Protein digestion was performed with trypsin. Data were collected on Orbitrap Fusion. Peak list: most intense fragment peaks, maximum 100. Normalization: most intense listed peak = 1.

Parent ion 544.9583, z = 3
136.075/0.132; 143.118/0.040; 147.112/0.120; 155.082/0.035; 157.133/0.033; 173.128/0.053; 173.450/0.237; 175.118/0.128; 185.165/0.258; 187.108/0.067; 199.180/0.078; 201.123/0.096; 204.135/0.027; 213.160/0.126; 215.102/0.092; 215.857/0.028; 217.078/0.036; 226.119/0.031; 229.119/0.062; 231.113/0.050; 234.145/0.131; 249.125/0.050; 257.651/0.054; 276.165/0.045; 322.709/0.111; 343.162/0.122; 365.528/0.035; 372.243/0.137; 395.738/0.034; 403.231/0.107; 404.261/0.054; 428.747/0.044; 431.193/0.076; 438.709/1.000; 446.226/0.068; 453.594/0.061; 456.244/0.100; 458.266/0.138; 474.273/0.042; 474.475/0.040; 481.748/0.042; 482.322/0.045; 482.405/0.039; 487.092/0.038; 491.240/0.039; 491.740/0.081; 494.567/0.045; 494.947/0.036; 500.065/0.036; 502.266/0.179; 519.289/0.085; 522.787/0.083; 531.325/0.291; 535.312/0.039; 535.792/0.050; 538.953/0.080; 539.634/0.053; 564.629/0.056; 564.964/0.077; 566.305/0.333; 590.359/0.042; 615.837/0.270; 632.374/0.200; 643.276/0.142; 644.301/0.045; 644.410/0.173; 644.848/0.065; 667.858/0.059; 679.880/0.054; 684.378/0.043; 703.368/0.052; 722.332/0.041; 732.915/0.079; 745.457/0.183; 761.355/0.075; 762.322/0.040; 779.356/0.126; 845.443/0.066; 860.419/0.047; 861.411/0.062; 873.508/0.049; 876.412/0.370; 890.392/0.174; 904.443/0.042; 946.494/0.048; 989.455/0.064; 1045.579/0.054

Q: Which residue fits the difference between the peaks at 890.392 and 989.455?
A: The gap is 99.063, which matches valine (V), residue mass 99.068.

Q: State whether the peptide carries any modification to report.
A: Yes, modified as follows: cyclisation to pyroglutamate on the N-terminus.

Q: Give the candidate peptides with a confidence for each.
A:
1) (-17.03)-QYKVSEGDVIKVER (prob. 0.99)

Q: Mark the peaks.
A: y10++ at 566.305, y4 at 531.325, y11++ at 615.837, b4 at 502.266, b8 at 890.392, y5 at 644.410, y8++ at 458.266, y6++ at 372.243, imm Y at 136.075, y1 at 175.118, y5++ at 322.709, y3 at 403.231, y9++ at 522.787, precursor-H2O+++ at 538.953, b9 at 989.455, y12+++ at 453.594, y12++ at 679.880, y4-NH3++ at 257.651, a4 at 474.273